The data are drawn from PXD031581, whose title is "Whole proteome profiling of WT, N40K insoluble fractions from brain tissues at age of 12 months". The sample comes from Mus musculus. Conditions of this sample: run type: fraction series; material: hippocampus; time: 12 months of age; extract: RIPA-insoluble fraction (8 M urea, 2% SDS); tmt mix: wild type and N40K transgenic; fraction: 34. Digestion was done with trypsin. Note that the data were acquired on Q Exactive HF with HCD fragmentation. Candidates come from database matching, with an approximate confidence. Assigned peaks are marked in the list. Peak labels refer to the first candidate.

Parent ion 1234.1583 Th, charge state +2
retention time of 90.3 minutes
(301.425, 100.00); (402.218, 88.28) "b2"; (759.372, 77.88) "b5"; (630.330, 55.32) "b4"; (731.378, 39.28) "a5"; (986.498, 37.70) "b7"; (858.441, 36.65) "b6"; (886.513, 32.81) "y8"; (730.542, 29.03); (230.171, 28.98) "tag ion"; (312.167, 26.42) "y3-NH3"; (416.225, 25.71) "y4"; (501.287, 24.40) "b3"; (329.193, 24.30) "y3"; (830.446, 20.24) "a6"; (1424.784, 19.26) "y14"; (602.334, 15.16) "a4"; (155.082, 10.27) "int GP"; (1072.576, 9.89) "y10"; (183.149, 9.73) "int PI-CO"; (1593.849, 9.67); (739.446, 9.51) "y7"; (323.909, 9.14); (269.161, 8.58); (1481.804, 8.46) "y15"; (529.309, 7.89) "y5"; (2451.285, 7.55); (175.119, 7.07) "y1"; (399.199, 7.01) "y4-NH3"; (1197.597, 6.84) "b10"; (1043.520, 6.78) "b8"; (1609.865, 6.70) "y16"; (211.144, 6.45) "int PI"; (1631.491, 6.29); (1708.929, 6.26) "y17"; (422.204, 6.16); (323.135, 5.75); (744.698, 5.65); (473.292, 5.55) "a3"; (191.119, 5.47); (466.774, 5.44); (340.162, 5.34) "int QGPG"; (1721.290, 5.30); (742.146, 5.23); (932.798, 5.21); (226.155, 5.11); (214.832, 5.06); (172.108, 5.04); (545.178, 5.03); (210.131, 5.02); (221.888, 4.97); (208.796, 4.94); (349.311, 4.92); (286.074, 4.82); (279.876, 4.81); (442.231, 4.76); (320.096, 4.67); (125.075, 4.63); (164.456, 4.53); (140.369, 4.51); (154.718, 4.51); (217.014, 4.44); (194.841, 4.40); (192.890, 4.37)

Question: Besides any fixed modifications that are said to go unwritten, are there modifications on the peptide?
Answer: Yes. On the peptide: a TMT 6/10/11-plex tag on the N-terminus.

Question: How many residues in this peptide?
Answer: It contains 22 residues.

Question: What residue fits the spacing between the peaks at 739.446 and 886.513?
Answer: Gap of 147.067 observed, consistent with residue mass 147.068 for phenylalanine (F).

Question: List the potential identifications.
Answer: [TMT6plex]-GDVEEVQGPGVVGEFPIISPGR 99%

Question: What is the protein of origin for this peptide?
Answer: F-box only protein 3 (Fbxo3, Q9DC63), residues 338 to 359.

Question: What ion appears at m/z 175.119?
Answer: Ion y1 is the peak at m/z 175.119: the last residue (R), charge 1+.

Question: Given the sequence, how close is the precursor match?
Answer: The calculated m/z comes out at 1234.1551, for an error of +2.6 ppm.

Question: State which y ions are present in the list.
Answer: y1, y3, y4, y5, y7, y8, y10, y14, y15, y16 and y17.